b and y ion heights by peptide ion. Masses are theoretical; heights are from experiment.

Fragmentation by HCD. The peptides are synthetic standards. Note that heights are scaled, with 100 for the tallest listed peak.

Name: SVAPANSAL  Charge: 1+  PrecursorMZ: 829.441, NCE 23
<pre>
572.304,100.0 y6+
643.341,31.7 y7+
698.347,14.3 b8+
627.310,12.3 b7+
540.278,5.5 b6+
426.235,3.7 b5+
404.214,2.3 y4+
355.198,1.1 b4+
258.145,0.9 b3+
187.108,0.3 b2+
475.251,0.2 y5+
</pre>

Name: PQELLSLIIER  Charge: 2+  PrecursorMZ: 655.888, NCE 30
<pre>
1085.656,100.0 y9+
226.119,68.5 b2+
730.446,67.0 y6+
843.530,58.8 y7+
956.614,44.5 y8+
355.161,44.1 b3+
468.245,31.4 b4+
643.414,30.2 y5+
1213.715,17.5 y10+
530.330,14.5 y4+
581.329,10.4 b5+
417.246,10.2 y3+
175.119,8.5 y1+
304.162,5.9 y2+
894.529,4.0 b8+
668.361,3.5 b6+
781.445,3.3 b7+
607.361,3.0 y10++
</pre>

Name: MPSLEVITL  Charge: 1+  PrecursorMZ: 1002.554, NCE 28
<pre>
657.328,100.0 b6+
558.259,60.0 b5+
770.412,42.9 b7+
871.459,15.2 b8+
429.217,12.7 b4+
316.133,5.2 b3+
233.150,2.9 y2+
229.101,2.6 b2+
</pre>

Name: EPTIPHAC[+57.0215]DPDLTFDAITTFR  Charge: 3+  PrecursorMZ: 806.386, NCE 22
<pre>
823.431,100.0 y7+
970.499,89.1 y8+
1071.547,62.5 y9+
524.283,57.1 y4+
423.235,50.7 y3+
637.367,46.0 y5+
988.962,41.8 y17++
708.404,37.3 y6+
698.859,23.5 y12++
724.330,23.5 b13++
485.753,15.5 y8++
175.119,14.8 y1+
890.896,13.2 b16++
673.806,8.5 b12++
536.277,7.6 y9++
855.377,7.3 b15++
1021.441,6.7 b9+
592.819,6.6 y10++
675.346,4.8 b6+
322.187,4.5 y2+
</pre>